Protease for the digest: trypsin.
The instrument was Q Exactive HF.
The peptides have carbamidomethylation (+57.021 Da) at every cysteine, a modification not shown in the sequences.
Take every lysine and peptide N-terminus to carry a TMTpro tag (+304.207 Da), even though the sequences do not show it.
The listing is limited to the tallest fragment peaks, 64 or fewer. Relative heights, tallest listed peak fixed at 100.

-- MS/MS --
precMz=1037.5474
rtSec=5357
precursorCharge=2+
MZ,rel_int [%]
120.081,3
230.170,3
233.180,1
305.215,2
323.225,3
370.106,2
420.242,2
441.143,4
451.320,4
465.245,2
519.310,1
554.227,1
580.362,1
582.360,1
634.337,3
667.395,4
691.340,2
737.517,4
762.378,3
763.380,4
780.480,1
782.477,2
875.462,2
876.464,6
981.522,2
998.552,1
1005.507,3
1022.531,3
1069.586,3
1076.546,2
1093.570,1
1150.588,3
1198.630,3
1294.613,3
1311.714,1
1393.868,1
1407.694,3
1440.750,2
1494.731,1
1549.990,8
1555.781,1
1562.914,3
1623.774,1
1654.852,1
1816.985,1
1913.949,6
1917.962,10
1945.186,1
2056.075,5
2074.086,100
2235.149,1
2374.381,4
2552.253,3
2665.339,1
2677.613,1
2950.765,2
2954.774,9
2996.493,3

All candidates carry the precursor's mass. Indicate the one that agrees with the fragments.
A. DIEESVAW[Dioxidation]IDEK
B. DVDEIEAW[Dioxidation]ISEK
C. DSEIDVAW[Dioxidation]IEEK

Answer: B, DVDEIEAW[Dioxidation]ISEK.

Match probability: 90%
Assignments: 305.215: cleaved tag, 420.242: b1, 451.320: y1, 519.310: b2, 580.362: y2, 634.337: b3, 667.395: y3, 763.380: b4, 780.480: y4, 876.464: b5, 981.522: y5-NH3, 998.552: y5, 1005.507: b6, 1069.586: y6, 1076.546: b7, 1198.630: y7, 1294.613: b8, 1311.714: y8, 1407.694: b9, 1440.750: y9, 1494.731: b10, 1555.781: y10, 1623.774: b11, 1654.852: y11, 2074.086: prec